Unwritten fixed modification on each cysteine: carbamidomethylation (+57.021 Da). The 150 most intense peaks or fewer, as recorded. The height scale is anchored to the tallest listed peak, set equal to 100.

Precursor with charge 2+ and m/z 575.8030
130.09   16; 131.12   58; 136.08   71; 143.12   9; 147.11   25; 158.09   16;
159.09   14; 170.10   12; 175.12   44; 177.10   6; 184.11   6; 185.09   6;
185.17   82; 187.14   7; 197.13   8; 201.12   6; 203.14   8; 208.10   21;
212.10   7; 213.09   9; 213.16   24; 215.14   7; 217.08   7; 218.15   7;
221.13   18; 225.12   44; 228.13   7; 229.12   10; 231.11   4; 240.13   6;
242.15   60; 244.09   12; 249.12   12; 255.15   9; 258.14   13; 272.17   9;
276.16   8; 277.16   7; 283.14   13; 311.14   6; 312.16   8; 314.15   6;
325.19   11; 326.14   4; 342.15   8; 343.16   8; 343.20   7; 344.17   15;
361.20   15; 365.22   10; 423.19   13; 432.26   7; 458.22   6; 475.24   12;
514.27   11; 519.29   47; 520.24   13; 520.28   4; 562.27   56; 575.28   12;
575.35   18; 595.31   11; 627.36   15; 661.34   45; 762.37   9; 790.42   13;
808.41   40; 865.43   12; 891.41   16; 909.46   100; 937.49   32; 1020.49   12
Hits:
1. LQTFVSNWR - 99%
Mods: none
Theoretical neutral mass: 1149.5931 Da
Precursor error: -1.4 ppm
Matched intensity: 41%
Bond coverage: 7 of 8
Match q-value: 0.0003
Stretches of unproven order: L1-Q2
Marked peaks:
  175.12 y1 +R
  361.20 y2 +W
  475.24 y3 +N
  562.27 y4 +S
  661.34 y5 +V
  808.41 y6 +F
  909.46 y7 +T
  242.15 b2 +LQ
  343.20 b3 +T
  158.09 y1-NH3
  344.17 y2-NH3
  458.22 y3-NH3
  1020.49 y8-NH3
  225.12 b2-NH3
  325.19 b3-H2O
  221.13 int(TF-CO)
  231.11 int(TF-H2O)
  249.12 int(TF)
  159.09 immonium W

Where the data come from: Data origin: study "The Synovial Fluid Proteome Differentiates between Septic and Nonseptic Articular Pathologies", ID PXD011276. The sample comes from Equus caballus. Conditions of this sample: material: synovial fluid; health: healthy; collection: post mortem, abattoir; extract: ProteoMiner low-abundance protein enrichment, on-bead tryptic digest. Digest: trypsin. The mass spectrometer was Q Exactive.